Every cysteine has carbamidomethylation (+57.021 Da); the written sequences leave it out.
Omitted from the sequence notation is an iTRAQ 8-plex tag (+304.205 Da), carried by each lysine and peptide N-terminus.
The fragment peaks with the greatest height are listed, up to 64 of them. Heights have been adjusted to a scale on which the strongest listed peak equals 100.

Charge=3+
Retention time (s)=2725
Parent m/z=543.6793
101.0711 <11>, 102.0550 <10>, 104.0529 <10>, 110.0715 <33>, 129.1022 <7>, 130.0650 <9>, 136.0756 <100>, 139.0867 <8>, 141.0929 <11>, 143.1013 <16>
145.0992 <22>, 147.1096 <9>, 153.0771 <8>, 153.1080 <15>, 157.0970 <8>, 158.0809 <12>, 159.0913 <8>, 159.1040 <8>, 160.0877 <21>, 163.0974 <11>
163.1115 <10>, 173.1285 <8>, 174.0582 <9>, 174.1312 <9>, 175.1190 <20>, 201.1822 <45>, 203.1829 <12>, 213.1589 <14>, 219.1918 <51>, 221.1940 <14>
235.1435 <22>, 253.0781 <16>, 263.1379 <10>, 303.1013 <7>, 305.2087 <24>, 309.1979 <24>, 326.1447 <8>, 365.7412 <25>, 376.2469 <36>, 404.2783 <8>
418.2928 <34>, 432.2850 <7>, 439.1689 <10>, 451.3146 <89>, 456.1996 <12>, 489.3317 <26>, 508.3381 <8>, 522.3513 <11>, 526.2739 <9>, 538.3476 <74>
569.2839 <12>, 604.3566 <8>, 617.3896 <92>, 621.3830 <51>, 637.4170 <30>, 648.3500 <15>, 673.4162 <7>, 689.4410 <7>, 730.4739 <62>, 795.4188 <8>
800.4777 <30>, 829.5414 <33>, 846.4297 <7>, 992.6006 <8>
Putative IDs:
- ALQLVYVSK (prob. 99%)
Molecular formula: C62[13C]14H129N17[15N]2O19
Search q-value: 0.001
Protein: Talin-1 (C7M84_017128, A0A423SL60)
Residues: 1489-1497
Protein's organism: Penaeus vannamei
Order not shown by the fragments: none
Assignments: 101.0711 immonium Q; 136.0756 immonium Y; 213.1589 int(LV); 235.1435 int(VY-CO); 263.1379 int(VY); 305.2087 intact tag; 376.2469 b1; 451.3146 y1; 489.3317 b2; 538.3476 y2; 617.3896 b3; 637.4170 y3; 730.4739 b4; 800.4777 y4; 829.5414 b5; 992.6006 b6

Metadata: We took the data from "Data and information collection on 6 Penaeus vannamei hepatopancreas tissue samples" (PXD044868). Organism: Penaeus vannamei. The sample: material: hepatopancreas; treatment: white spot syndrome virus infection; time: 12 h post infection. Digestion protease: trypsin. Analysis was carried out on Q Exactive HF.